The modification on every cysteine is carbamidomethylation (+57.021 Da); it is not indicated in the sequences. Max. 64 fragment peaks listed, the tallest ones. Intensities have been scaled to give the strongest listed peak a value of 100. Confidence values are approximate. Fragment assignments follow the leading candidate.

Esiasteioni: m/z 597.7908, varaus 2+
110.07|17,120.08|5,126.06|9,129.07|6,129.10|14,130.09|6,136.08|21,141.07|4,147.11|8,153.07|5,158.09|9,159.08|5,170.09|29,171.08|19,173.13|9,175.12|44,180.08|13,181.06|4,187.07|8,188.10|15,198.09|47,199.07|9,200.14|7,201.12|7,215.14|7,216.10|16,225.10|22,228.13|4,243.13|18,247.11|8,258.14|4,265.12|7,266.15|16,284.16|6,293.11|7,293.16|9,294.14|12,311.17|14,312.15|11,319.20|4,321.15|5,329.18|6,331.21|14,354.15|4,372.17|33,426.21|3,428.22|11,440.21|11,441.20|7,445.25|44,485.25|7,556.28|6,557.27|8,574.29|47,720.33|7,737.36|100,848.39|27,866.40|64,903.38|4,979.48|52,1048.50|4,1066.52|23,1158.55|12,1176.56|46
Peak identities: 175.12 is y1 +R, 331.21 is y3 +GV, 445.25 is y4 +N, 574.29 is y5 +E, 737.36 is y6 +Y, 866.40 is y7 +E, 979.48 is y8 +L, 1066.52 is y9 +S, 216.10 is b2 +QS, 329.18 is b3 +L, 158.09 is y1-NH3, 428.22 is y4-NH3, 556.28 is y5-H2O, 557.27 is y5-NH3, 720.33 is y6-NH3, 848.39 is y7-H2O, 1048.50 is y9-H2O, 198.09 is b2-H2O, 199.07 is b2-NH3, 311.17 is b3-H2O, 312.15 is b3-NH3, 440.21 is b4-H2O, 441.20 is b4-NH3, 903.38 is b8-H2O, 188.10 is a2, 173.13 is SL-CO internal, 201.12 is SL internal, 215.14 is LE-CO internal, 243.13 is LE internal, 265.12 is EY-CO internal, 293.11 is EY internal, 136.08 is immonium Y
Candidate sequences:
  QSLEYENGVR [0.99]
Mods: none; Calculated monoisotopic mass: 1193.5677 Da; Precursor mass error: -0.5 ppm; Intensity explained: 66%; Bond coverage: 8 of 9; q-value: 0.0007; Neutral mass: 1193.567 Da; Order not fixed by the main ion series: G8-V9

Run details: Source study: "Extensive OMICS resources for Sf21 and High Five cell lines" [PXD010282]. The study covers Spodoptera frugiperda and Trichoplusia ni. Conditions of this sample: strain: Sf21; material: cells; extract: tryptic peptides, high pH reversed-phase prefractionated; method: MaxQuant Andromeda peak list, HCD FTMS. Protease used: trypsin. Multiply charged fragments may be listed at their singly charged m/z, since the data were charge-deconvoluted.